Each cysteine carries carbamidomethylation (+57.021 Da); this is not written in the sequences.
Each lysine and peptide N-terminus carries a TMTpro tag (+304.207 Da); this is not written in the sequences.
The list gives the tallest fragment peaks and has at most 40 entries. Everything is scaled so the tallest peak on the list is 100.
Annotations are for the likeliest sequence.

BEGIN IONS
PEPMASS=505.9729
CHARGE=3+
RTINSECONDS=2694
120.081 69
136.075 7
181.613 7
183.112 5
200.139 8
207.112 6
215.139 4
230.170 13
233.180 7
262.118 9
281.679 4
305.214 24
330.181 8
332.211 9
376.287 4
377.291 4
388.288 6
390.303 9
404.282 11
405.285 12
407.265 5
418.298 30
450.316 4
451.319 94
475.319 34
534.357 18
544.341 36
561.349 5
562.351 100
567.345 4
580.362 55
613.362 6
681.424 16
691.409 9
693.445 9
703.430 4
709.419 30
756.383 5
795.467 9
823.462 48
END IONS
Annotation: {"451.319": "y(1) +K", "580.362": "y(2) +E", "693.445": "y(3) +L", "418.298": "b(1) +L", "475.319": "b(2) +G", "562.351": "b(3) +S", "709.419": "b(4) +F", "823.462": "b(5) +N", "281.679": "y(2)-H2O²⁺", "544.341": "b(3)-H2O", "691.409": "b(4)-H2O", "390.303": "a(1)", "534.357": "a(3)", "681.424": "a(4)", "795.467": "a(5)", "262.118": "int. FN", "120.081": "imm. F", "305.214": "tag ion"}
Hits:
  LGSFNLEK (almost certain)
Formula: C57[13C]14H116N12[15N]4O19
Calculated monoisotopic mass: 1514.8954 Da
Explained intensity: 81%
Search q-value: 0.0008
Protein: DNA repair protein XRCC4 (XRCC4, Q13426)
Location: 108-115
Organism: Homo sapiens
Observed mass: 1514.897 Da
Order not fixed by the main ion series: none

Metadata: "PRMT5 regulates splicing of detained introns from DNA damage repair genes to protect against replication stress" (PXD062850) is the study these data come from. Organism(s): Homo sapiens. The sample: material: Merkel cell carcinoma cells. Proteolytic enzyme: trypsin. Instrument used: Orbitrap Eclipse. Fragmentation used: HCD.